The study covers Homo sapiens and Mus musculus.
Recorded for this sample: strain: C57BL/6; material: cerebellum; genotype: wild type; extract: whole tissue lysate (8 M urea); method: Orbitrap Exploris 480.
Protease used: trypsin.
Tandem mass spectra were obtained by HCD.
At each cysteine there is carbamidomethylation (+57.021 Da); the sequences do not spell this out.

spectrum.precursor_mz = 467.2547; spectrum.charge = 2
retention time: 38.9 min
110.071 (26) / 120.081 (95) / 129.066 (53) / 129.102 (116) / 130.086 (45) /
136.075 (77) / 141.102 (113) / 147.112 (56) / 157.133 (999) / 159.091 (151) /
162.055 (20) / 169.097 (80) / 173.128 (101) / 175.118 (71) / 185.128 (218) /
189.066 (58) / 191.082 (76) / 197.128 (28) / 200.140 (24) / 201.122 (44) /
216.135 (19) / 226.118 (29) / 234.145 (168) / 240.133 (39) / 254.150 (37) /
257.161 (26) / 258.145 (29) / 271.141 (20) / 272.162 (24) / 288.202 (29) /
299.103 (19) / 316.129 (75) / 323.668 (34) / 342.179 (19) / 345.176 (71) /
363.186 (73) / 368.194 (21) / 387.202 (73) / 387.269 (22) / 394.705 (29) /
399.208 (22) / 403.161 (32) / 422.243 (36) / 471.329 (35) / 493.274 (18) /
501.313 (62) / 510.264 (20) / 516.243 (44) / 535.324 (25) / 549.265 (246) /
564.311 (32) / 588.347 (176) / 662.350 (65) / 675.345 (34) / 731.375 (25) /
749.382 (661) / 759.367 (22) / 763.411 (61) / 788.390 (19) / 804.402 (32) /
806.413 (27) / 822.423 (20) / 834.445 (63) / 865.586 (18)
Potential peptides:
  AISIWESK	0.99
Chemical formula: C43H68N10O13; Theoretical neutral mass: 932.4967 Da; Cleavages seen: 6 of 7; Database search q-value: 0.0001; Neutral mass: 932.495 Da; Order not fixed by the main ion series: A1-I2
Peak annotations: y1-H2O+ (129.102) | y1-NH3+ (130.086) | y1+ (147.112) | a2+ (157.133) | Imm-W (159.091) | int. IS-CO (173.128) | b2+ (185.128) | int. IS (201.122) | y2-H2O+ (216.135) | y2+ (234.145) | b3-H2O+ (254.150) | b3+ (272.162) | int. WE (316.129) | y3-H2O+ (345.176) | y3+ (363.186) | int. SIW (387.202) | int. WES (403.161) | int. SIWE (516.243) | y4+ (549.265) | y5+ (662.350) | y6-H2O+ (731.375) | y6+ (749.382)